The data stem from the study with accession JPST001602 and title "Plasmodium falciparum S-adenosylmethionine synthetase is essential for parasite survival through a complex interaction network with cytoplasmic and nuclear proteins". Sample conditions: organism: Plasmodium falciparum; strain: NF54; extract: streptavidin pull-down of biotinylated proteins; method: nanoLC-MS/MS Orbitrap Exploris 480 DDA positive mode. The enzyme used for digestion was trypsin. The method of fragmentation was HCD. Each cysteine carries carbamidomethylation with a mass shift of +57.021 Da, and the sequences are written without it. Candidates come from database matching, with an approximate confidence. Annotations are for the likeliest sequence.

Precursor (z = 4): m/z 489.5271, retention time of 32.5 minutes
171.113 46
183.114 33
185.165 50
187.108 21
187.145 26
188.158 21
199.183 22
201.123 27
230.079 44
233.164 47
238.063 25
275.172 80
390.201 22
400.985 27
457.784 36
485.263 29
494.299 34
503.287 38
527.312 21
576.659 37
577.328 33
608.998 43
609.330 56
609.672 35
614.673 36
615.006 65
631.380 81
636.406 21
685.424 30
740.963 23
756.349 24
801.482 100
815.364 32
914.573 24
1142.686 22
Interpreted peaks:
LG internal: 171.11
y2-NH3: 201.12
ND internal: 230.08
y3: 275.17
y4: 390.20
y9^2: 457.78
prec-NH3^4: 485.26
y5: 503.29
y16^3: 576.66
y17^3: 614.67
y17^3 13C: 615.01
y6: 631.38
y13^2: 685.42
y8: 801.48
y9: 914.57
y11: 1142.69
Top hit: LNDDQVKDILGLKIDGAK, very strong
Mods: none
Molecular formula: C85H147N23O29
Calculated monoisotopic mass: 1954.0735 Da
Mass error: +3.0 ppm
Share of listed intensity explained: 55%
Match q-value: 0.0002
Precursor neutral mass: 1954.079 Da